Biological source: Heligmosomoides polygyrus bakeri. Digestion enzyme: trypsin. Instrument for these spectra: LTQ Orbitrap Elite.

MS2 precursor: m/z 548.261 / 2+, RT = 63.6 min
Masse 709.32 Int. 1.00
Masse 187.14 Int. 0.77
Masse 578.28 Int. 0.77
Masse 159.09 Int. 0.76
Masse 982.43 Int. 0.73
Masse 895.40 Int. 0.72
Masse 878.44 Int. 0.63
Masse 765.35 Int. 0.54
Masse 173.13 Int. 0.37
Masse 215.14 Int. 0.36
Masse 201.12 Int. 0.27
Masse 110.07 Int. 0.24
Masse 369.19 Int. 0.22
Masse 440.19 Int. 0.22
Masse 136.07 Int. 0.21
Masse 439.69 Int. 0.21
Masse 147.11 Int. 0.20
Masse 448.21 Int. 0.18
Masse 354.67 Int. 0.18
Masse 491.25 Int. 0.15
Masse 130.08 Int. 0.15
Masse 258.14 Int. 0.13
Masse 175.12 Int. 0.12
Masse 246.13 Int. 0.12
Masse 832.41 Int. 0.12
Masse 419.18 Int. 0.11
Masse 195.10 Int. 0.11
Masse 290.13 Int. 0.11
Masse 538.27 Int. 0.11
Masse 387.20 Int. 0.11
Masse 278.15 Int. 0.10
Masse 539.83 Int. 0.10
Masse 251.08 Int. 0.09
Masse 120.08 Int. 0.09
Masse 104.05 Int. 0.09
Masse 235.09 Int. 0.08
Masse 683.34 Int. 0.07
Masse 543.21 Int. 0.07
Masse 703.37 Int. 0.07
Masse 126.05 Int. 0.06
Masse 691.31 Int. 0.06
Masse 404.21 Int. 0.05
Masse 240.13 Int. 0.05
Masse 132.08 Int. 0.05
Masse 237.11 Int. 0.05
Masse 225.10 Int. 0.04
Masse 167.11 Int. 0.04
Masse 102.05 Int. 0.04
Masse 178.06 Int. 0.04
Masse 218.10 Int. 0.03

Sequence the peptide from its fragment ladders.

The precursor ion at m/z 548.261 carries charge 2+, so its neutral mass is 1094.507 Da.

y series, read from the C-terminus, starting from water plus a proton (19.018):
y1 147.11: +128.09 = K
y3 404.21: +257.10 = a gap consistent with A + W, or E + Q
y4 491.25: +87.04 = S
y5 578.28: +87.03 = S
y6 709.32: +131.04 = M
y7 895.40: +186.08 = W
y8 982.43: +87.03 = S
Delta mass, final y ion to intact peptide (MH+): 113.08 = L/I

b ions read from the N-terminal end; the starting point is a proton (1.007):
b2 201.12: +200.11 = a gap consistent with L/I + S, or T + V
b3 387.20: +186.08 = W

What the steps support is LSWMSS[gap 257.10]K; they leave the rest open. Leu and Ile weigh the same, so both are written L.

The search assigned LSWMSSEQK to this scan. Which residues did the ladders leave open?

257.10: EQ, 257.101 by calculation
The whole peptide comes to 1094.507 Da, against 1094.507 measured.

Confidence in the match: 99%
Ion assignments: y1 (147.11) | y3 (404.21) | y4 (491.25) | y4^2+ (246.13) | y5 (578.28) | y6 (709.32) | y7 (895.40) | y8 (982.43) | b2 (201.12) | b3 (387.20) | y6-18 (691.31) | y7-17^2+ (439.69) | b3-18 (369.19) | a2 (173.13) | E immonium (102.05) | M immonium (104.05) | W immonium (159.09) | y7-17^2+ iso1 (440.19)